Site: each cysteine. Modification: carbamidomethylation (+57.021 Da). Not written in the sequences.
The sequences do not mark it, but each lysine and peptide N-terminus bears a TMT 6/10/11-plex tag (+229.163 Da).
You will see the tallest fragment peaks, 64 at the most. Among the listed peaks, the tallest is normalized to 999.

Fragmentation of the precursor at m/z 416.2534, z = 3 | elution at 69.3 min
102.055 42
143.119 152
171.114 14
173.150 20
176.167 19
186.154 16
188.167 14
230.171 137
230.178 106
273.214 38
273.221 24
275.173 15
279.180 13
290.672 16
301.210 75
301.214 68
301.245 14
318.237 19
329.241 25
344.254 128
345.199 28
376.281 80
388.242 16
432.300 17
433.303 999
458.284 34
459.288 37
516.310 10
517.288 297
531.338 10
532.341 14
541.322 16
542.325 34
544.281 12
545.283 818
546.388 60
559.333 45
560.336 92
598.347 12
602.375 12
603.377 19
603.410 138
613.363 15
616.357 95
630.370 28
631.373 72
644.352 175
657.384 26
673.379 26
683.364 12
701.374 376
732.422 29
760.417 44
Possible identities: {"ADEVGIGK": "99%"}
Modified residues: only the fixed ones; Chemical formula: C49[13C]8H97N11[15N]2O17; Monoisotopic mass: 1245.7334 Da; Share of listed intensity explained: 76%; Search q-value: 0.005; Measured neutral mass: 1245.738 Da; Residues the ladder does not order: D2-E3
Fragment matches:
102.055 imm. E
143.119 int. GI-CO
171.114 int. GI
230.171 tag ion
273.214 a1
301.210 b1
376.281 y1
388.242 a2
433.303 y2
517.288 a3
545.283 b3
546.388 y3
603.410 y4
616.357 a4
644.352 b4
673.379 a5
683.364 b5-H2O
701.374 b5

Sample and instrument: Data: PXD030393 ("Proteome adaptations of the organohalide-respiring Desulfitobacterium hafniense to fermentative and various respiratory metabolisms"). Organism(s): Desulfitobacterium hafniense DCB-2. Conditions of this sample: strain: DCB-2; material: cells; extract: OFF-Gel peptide fraction; fraction: 01. Digestion: trypsin. Fragmentation was carried out by HCD, with Orbitrap Fusion Lumos as the instrument.